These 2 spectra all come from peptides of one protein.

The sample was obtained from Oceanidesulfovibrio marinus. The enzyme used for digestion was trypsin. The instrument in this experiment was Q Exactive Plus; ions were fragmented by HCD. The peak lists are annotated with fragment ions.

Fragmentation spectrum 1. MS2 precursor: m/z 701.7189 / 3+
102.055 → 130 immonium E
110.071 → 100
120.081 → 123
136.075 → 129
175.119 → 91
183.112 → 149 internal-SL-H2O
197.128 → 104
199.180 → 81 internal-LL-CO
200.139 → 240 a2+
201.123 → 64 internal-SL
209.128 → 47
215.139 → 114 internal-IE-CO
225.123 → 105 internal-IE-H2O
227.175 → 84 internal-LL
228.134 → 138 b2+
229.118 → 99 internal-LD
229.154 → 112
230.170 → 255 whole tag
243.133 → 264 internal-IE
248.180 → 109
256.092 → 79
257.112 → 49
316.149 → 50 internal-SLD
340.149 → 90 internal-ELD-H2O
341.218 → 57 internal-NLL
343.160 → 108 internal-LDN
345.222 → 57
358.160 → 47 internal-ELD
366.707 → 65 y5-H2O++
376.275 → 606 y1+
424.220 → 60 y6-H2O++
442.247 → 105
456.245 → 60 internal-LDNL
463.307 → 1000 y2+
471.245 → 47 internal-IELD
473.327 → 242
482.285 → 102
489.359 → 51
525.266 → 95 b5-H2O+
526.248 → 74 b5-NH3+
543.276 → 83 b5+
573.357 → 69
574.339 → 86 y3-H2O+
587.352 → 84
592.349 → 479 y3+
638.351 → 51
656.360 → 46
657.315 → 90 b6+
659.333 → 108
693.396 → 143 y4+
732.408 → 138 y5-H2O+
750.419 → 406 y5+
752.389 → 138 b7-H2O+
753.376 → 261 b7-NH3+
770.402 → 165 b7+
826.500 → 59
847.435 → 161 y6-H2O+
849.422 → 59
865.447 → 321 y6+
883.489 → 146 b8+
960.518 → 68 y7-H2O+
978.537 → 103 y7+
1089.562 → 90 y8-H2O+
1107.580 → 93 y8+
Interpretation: QVSLDNLLIELDGTESK(+229.16) (prob. 99%)

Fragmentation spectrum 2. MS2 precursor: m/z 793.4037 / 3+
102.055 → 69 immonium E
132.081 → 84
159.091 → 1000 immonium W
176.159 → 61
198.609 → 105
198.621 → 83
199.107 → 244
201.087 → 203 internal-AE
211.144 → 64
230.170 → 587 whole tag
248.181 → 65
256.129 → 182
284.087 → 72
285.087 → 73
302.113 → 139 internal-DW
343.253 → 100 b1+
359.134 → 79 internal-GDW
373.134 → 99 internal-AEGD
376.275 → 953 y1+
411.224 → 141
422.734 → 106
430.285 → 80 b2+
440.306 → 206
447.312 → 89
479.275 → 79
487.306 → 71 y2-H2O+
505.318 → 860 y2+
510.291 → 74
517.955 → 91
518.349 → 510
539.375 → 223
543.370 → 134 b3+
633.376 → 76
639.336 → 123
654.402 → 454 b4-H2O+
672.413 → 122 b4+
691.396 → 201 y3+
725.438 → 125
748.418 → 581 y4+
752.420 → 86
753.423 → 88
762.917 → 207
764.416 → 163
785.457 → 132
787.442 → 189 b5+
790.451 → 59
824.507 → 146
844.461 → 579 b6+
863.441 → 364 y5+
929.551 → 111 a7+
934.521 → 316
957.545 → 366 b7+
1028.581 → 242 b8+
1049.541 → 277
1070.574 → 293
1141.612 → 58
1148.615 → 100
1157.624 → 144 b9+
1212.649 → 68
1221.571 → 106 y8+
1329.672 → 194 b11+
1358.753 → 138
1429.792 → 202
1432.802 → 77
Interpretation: (+229.16)-ISIEDGLAEGDWDGWEK(+229.16) (prob. 99%)

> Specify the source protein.
Enolase (eno, A0A6P1ZJP1).

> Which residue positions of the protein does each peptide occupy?
QVSLDNLLIELDGTESK (87-103), ISIEDGLAEGDWDGWEK (282-298).

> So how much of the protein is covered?
34 out of 436 residues (8%).